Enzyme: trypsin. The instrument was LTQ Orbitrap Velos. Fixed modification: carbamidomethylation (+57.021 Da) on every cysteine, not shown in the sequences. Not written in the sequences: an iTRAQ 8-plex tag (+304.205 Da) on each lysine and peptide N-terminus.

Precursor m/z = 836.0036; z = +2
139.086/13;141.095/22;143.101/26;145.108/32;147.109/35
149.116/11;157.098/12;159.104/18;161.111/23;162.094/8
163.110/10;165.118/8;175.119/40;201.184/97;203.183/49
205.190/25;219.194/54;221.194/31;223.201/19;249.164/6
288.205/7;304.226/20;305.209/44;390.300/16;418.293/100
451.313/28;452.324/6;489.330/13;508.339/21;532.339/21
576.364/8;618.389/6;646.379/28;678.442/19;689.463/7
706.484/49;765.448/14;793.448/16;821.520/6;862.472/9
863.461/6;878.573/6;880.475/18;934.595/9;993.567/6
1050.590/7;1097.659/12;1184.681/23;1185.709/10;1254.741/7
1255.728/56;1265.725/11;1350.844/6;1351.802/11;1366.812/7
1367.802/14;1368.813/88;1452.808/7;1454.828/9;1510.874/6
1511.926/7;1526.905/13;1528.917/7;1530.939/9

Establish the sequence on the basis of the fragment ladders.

Precursor: m/z 836.0036; charge: 2+; neutral mass: 1669.993 Da.

y series (read from the C-terminus; start 19.018, water plus a proton):
y1 451.313: +432.295 = K(+304.21)
y2 508.339: +57.026 = G
y4 678.442: +170.103 = a gap that fits A + V, or G + L/I (order open)
y6 878.573: +200.131 = a gap that fits L/I + S, or T + V (order open)
Subtracting the last y ion from MH+: 792.43 = a gap, not read here

b series, read from the N-terminus, beginning at a proton (1.007):
b1 418.293: +417.286 = L/I with the terminal +304.21
b2 532.339: +114.046 = N
b3 646.379: +114.040 = N
b4 793.448: +147.069 = F
b5 880.475: +87.027 = S
b6 993.567: +113.092 = L/I
b7 1050.590: +57.023 = G
Final b -> MH+ less water: 602.40 = a gap, not read here

Between the cleavages of b 1050.590 and y 508.339, by the precursor mass: 113.08 = L/I

It matches LNNFSIGLGK, which is 1669.998 Da by calculation. The masses do not tell L from I, so that choice is not read from the ladders.

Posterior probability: 99%
Annotation: 451.313 [y1], 508.339 [y2], 678.442 [y4], 878.573 [y6], 418.293 [b1], 532.339 [b2], 646.379 [b3], 793.448 [b4], 880.475 [b5], 993.567 [b6], 1050.590 [b7], 862.472 [b5-18], 863.461 [b5-17], 390.300 [a1], 618.389 [a3], 765.448 [a4], 305.209 [tag ion]